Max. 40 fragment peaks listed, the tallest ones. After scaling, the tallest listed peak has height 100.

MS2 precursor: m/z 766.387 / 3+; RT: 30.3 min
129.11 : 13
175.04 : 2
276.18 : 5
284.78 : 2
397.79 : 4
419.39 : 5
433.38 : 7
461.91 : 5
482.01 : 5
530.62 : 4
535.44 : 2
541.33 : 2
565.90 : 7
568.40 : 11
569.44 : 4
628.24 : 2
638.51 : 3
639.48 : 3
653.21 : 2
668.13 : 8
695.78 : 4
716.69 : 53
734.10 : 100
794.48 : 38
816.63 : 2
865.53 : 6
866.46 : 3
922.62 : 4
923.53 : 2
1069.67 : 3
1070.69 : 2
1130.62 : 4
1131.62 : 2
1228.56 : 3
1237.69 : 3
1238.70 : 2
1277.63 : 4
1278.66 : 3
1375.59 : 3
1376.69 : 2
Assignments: {"y(1)": 175.04, "y(5)": 568.40, "y(7)": 794.48, "y(7)^2": 397.79, "y(8)": 922.62, "y(8)^2": 461.91, "y(9)": 1069.67, "y(9)^2": 535.44, "y(11)": 1237.69, "y(12)^2": 668.13, "y(13)^2": 716.69, "b(5)": 628.24, "b(11)": 1228.56, "b(12)": 1375.59, "b(8)-H3PO4^2": 433.38, "b(9)-H3PO4^2": 482.01, "b(11)-H3PO4": 1130.62, "b(11)-H3PO4^2": 565.90, "b(12)-H3PO4": 1277.63, "b(12)-H3PO4^2": 639.48, "b(15)-H3PO4^2": 816.63, "parent-H3PO4^3": 734.10, "y(5) isotope": 569.44, "y(8) isotope": 923.53, "y(9) isotope": 1070.69, "b(11)-H3PO4 isotope": 1131.62, "y(11) isotope": 1238.70, "b(12)-H3PO4 isotope": 1278.66, "b(12) isotope": 1376.69}
Top candidate: DQLRDAS(+79.97)PPPAFKPEPPKAR 85%
Mods: phosphorylation on S7 | Share of listed intensity explained: 86% | Bond coverage: 9 of 19 | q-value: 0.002 | From protein: Tight junction protein 2 (Tjp2, Q9Z0U1) | Measured neutral mass: 2296.139 Da | Residues the ladder does not order: D1-D5, A6-S7, P10-A11, P14-E15, P16-A19

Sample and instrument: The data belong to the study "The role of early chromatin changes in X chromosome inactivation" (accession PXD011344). The sample derives from Mus musculus. The sample: strain: TX1072 female embryonic stem cell line or derived clone; material: embryonic stem cell nuclear extract; extract: anti-FLAG immunoprecipitation, on-bead digest. Digestion protease: trypsin. Setup: Orbitrap Fusion, HCD. The fragment scans are low resolution (about ±0.5 m/z).